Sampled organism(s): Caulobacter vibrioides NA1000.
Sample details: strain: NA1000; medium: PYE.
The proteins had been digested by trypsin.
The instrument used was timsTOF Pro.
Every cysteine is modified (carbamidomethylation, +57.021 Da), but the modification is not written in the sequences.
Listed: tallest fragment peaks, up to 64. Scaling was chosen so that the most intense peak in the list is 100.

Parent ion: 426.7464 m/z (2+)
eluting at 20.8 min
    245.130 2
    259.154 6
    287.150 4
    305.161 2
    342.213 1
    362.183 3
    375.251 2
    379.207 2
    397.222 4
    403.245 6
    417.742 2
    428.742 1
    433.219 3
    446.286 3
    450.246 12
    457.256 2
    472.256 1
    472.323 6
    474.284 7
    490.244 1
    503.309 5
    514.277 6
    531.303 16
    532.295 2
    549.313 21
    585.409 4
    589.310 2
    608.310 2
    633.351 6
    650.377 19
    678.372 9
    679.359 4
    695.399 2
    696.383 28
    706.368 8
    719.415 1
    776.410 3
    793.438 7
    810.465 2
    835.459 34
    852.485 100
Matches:
  RFVAGFR (near certain, 99%)
PTMs: none
Precursor error: +1.9 ppm
Intensity explained: 73%
Bonds covered: 6 of 6
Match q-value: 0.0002
From protein: TonB-dependent outer membrane receptor ChvT (chvT, A0A0H3CCA6)
Organism: Caulobacter vibrioides
Precursor neutral mass: 851.478 Da
Residues the ladder does not order: none
Identified fragments:
m/z 852.485: prec
m/z 696.383: y6
m/z 549.313: y5
m/z 650.377: a6
m/z 531.303: b5
m/z 450.246: y4
m/z 678.372: b6
m/z 474.284: b4
m/z 514.277: b5-NH3
m/z 403.245: b3
m/z 503.309: a5
m/z 679.359: y6-NH3
m/z 287.150: b2-NH3
m/z 433.219: y4-NH3
m/z 362.183: y3-NH3
m/z 446.286: a4
m/z 375.251: a3
m/z 457.256: b4-NH3
m/z 379.207: y3
m/z 417.742: prec-H2O^2
m/z 305.161: y2-NH3